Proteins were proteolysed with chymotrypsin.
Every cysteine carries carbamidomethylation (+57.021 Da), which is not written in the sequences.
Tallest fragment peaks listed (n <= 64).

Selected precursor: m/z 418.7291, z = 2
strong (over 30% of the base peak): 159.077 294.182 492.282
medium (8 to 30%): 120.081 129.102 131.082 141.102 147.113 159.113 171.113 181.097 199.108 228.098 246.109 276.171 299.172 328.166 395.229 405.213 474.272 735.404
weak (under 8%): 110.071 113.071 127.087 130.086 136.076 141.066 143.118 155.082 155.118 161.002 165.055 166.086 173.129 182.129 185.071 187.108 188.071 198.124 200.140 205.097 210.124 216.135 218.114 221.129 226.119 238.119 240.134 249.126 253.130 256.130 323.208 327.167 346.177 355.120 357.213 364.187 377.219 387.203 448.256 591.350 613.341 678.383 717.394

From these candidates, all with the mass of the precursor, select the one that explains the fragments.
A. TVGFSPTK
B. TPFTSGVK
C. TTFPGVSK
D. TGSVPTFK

Option D, TGSVPTFK. Matched b and y ions: 3 for A, 4 for B, 2 for C and 9 for D.

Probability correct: 99%
Ions assigned: immonium F at 120.081 | y1-H2O at 129.102 | y1-NH3 at 130.086 | a2 at 131.082 | b2-H2O at 141.066 | y1 at 147.113 | b2 at 159.077 | internal SV-CO at 159.113 | internal PT-CO at 171.113 | internal PT-H2O at 181.097 | internal SV at 187.108 | internal PT at 199.108 | a3 at 218.114 | internal TF-CO at 221.129 | b3-H2O at 228.098 | b3 at 246.109 | internal TF at 249.126 | y2-H2O at 276.171 | y2 at 294.182 | b4-H2O at 327.167 | internal PTF-H2O at 328.166 | internal PTF at 346.177 | y3-H2O at 377.219 | y3 at 395.229 | y4-H2O at 474.272 | y4 at 492.282 | y5 at 591.350 | y6 at 678.383 | y7-H2O at 717.394 | y7 at 735.404